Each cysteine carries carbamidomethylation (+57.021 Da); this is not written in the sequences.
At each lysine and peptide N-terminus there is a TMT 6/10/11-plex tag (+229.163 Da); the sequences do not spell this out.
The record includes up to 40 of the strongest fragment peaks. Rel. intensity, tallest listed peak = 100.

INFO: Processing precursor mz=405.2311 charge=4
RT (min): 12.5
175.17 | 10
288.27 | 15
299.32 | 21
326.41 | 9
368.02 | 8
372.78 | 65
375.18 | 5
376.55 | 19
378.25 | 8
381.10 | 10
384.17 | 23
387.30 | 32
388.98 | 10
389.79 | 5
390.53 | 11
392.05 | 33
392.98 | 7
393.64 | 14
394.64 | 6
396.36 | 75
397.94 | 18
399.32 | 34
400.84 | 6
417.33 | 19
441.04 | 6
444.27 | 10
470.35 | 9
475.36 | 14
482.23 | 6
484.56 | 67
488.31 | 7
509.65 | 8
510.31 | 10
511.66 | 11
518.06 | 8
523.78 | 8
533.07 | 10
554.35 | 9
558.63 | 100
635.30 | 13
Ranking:
#1 GPGRPVSSPHELR | very strong
PTMs: only the fixed ones | Monoisotopic mass: 1616.8950 Da | Precursor error: +0.2 ppm | Cleavages seen: 8 of 12 | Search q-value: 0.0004 | Protein: Protein SPT2 homolog (SPTY2D1, Q68D10) | Residues: 464-476 | Stretches of unproven order: G1-P2, G3-R4, P5-S7
Labelled peaks:
175.17	y1
288.27	y2
299.32	b4++
326.41	y5++
384.17	b2
400.84	p-H2O++++
417.33	y3
441.04	b7++
475.36	b8-H2O++
482.23	b12+++
484.56	b8++
511.66	y9++
523.78	b9-H2O++
533.07	b9++
554.35	y4

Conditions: The sample under study is from Homo sapiens. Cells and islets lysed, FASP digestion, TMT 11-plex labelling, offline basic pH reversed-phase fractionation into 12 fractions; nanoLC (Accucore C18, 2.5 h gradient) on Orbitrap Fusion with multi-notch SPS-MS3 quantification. Recorded for this sample: run type: fraction series; material: hiPSC-derived pancreatic endocrine cells and adult pancreatic islets (mixed in TMT pool); extract: basic pH reversed-phase peptide fraction. The enzyme used for digestion was trypsin. Setup: Orbitrap Fusion, CID. MS2 resolution: low (0.5 m/z tolerance).